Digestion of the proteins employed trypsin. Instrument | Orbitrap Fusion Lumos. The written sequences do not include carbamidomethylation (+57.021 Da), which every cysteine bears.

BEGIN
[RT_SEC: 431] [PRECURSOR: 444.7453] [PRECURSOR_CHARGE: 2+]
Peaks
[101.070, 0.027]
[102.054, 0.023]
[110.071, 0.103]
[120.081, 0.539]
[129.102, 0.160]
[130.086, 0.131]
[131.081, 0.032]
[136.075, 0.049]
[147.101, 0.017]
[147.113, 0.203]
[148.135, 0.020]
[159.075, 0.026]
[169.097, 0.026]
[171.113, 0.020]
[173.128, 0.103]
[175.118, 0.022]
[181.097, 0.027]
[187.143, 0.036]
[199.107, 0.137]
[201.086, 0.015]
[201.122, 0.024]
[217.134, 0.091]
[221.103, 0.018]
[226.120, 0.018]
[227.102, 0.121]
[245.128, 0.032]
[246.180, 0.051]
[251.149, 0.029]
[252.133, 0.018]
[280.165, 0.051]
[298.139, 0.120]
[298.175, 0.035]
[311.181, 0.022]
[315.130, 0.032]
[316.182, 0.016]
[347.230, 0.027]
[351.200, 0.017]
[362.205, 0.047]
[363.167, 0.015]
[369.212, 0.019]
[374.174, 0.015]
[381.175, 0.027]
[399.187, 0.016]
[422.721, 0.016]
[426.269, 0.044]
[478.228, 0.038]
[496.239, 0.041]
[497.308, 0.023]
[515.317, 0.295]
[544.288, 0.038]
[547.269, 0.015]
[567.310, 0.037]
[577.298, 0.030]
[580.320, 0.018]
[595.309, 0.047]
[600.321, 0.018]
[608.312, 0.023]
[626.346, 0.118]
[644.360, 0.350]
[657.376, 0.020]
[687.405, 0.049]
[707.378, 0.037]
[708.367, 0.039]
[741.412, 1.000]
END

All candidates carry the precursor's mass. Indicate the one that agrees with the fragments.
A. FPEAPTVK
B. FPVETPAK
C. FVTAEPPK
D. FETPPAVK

Answer: A, FPEAPTVK. b and y ion matches: 8 for A, 4 for B, 2 for C and 3 for D.

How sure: very high, 99%
Peak annotations:
* 741.412 = y7
* 120.081 = immonium F
* 644.360 = y6
* 515.317 = y5
* 147.113 = y1
* 129.102 = y1-H2O
* 199.107 = int(PT)
* 130.086 = y1-NH3
* 227.102 = int(PE)
* 298.139 = int(PEA)
* 626.346 = y6-H2O
* 173.128 = int(TV-CO)
* 217.134 = a2
* 280.165 = int(PTV-H2O)
* 246.180 = y2
* 595.309 = int(PEAPTV)
* 362.205 = y7-H2O 2+
* 426.269 = y4-H2O
* 496.239 = int(PEAPT)
* 298.175 = int(PTV)
* 245.128 = b2
* 347.230 = y3
* 181.097 = int(PT-H2O)
* 169.097 = int(AP)
* 201.122 = int(TV)
* 102.054 = immonium E
* 497.308 = y5-H2O
* 171.113 = int(PT-CO)
* 369.212 = int(APTV)
* 399.187 = int(EAPT)
* 374.174 = b3
* 201.086 = int(EA)